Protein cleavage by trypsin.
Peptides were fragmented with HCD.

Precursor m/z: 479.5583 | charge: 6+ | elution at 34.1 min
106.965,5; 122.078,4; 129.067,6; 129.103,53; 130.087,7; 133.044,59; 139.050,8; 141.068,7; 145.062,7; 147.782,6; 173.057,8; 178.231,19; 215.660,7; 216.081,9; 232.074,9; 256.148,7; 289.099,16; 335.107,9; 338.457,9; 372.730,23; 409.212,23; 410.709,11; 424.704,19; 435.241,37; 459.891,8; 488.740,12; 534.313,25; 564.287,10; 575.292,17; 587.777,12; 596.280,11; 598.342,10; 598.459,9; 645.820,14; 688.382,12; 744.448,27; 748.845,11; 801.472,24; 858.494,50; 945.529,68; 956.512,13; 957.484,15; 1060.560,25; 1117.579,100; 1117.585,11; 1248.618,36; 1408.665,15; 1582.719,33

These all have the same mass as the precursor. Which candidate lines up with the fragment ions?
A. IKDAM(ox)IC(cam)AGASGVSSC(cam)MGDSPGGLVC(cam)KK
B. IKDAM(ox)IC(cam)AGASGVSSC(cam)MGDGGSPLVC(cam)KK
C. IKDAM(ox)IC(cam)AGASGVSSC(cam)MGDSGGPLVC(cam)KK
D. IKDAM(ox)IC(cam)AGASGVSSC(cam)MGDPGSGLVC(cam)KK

IKDAM(ox)IC(cam)AGASGVSSC(cam)MGDSGGPLVC(cam)KK, candidate C.

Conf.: 99%
Peaks accounted for:
* 129.067 = internal AG
* 129.103 = y1-H2O
* 130.087 = y1-NH3
* 133.044 = imm(C(cam))
* 145.062 = internal SG
* 173.057 = internal GD
* 289.099 = internal C(cam)AG
* 335.107 = internal SSC(cam)
* 372.730 = y6++
* 424.704 = b7++
* 435.241 = y3
* 488.740 = b9++
* 534.313 = y4
* 575.292 = b5
* 587.777 = b12-NH3++
* 596.280 = b12++
* 598.342 = internal PLVC(cam)K
* 645.820 = b13++
* 688.382 = b6
* 744.448 = y6
* 801.472 = y7
* 858.494 = y8
* 945.529 = y9
* 1060.560 = y10
* 1117.579 = y11
* 1248.618 = y12
* 1408.665 = y13
* 1582.719 = y15